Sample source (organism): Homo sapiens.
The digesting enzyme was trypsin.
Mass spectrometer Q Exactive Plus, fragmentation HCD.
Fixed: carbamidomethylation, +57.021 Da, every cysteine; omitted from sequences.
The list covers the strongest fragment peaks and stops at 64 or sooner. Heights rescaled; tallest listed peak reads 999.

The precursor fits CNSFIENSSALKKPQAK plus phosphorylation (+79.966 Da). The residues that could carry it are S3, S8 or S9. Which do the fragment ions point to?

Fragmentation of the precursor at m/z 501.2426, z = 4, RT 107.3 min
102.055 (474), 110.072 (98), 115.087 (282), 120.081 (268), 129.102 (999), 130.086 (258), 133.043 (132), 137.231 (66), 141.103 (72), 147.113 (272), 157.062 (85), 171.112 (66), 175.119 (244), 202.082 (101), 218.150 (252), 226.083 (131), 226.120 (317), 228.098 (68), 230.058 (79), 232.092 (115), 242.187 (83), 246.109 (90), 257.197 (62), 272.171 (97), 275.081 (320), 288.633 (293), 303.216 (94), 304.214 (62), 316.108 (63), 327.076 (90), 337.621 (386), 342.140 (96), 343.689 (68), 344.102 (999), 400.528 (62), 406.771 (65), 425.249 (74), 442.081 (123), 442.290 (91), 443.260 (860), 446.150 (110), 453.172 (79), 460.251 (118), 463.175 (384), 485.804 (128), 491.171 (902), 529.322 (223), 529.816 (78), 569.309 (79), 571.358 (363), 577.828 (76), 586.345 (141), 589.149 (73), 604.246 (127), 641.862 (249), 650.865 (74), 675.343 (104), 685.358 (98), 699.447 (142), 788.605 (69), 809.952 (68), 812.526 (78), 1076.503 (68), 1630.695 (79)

The signal assigned to b3 at 442.081, y10++ at 529.322 and y11++ at 586.345 is compatible with S3 and not with S8. The fragment evidence, y9++ at 485.804, y10++ at 529.322 and y11++ at 586.345, agrees with S3 but not with S9. The answer is S3, corresponding to CNS(+79.97)FIENSSALKKPQAK.

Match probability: 99%
Peak assignments: 147.11: y1 | 218.15: y2 | 443.26: y4 | 571.36: y5 | 699.45: y6 | 812.53: y7 | 406.77: y7++ | 442.29: y8++ | 485.80: y9++ | 529.32: y10++ | 586.35: y11++ | 650.87: y12++ | 275.08: b2 | 442.08: b3 | 589.15: b4 | 129.10: y1-H2O | 130.09: y1-NH3 | 425.25: y4-H2O | 577.83: y11-NH3++ | 641.86: y12-H2O++ | 344.10: b3-H3PO4 | 491.17: b4-H3PO4 | 133.04: a1 | 202.08: int. NS | 226.12: int. PQ | 228.10: int. SSA-H2O | 242.19: int. LK | 246.11: int. SSA | 257.20: int. KK | 102.06: E immonium | 120.08: F immonium